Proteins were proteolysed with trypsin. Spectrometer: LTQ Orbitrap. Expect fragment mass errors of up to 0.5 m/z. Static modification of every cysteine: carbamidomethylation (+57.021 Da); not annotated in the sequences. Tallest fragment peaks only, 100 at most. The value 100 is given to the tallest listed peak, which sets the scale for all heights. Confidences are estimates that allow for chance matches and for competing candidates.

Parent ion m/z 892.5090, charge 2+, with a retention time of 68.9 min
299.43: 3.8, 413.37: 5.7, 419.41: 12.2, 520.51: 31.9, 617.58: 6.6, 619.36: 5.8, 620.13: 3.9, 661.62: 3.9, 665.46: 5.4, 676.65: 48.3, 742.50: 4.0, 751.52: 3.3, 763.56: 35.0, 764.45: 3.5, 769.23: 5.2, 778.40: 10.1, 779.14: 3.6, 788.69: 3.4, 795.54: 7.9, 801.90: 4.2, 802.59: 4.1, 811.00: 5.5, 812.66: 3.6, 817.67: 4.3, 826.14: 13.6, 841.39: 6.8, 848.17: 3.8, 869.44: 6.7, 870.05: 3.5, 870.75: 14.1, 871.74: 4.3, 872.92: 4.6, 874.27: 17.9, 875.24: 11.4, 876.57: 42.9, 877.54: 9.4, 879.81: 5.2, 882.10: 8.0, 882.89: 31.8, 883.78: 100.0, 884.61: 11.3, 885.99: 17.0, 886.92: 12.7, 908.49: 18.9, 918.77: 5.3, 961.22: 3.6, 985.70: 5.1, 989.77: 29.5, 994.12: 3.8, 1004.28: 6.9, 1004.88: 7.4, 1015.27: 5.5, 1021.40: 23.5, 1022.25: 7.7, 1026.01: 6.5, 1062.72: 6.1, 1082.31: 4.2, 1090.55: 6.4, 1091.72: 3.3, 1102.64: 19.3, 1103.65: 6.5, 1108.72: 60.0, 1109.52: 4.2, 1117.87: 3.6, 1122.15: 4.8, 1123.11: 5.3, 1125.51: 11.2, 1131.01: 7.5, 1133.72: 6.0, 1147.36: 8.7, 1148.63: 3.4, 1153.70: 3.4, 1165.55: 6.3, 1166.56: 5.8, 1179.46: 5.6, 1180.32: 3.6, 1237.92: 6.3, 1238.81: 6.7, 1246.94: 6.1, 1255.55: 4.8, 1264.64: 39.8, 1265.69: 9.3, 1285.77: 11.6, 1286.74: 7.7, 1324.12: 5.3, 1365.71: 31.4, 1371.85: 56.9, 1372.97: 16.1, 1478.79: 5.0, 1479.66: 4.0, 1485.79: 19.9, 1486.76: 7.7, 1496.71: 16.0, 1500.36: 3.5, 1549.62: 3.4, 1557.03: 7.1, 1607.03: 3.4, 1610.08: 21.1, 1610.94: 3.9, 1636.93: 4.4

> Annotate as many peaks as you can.
parent-H2O^2 = 883.78, b11 = 1108.72, y13 = 1371.85, y6 = 676.65, y8 = 876.57, b13 = 1264.64, y7 = 763.56, y4 = 520.51, b14 = 1365.71, y9 = 989.77, b16 = 1610.08, y14 = 1485.79, y10 = 1102.64, b9 = 908.49, y13 13C = 1372.97, b15 = 1496.71, y3 = 419.41, b8-NH3 = 778.40, y8 13C = 877.54, b13 13C = 1265.69, b8 = 795.54, y14 13C = 1486.76, y15 = 1557.03, y10 13C = 1103.65, b11-H2O = 1090.55, y5 = 619.36, b4 = 413.37, b7-NH3 = 665.46, b15-H2O = 1478.79, b11 13C = 1109.52, b15-H2O 13C = 1479.66, b16 13C = 1610.94, y7 13C = 764.45, b12-NH3 = 1148.63

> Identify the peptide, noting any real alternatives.
#1 NLANPTALLLSGVTMLR: 0.99

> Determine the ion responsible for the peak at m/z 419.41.
Assignment for m/z 419.41: y3, i.e. the last 3 residues (MLR), charge 1+.

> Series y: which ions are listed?
y3, y4, y5, y6, y7, y8, y9, y10, y13, y14 and y15.

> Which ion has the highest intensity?
That's parent-H2O^2 at m/z 883.78, in other words the whole peptide after loss of water.

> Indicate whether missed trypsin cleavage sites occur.
No.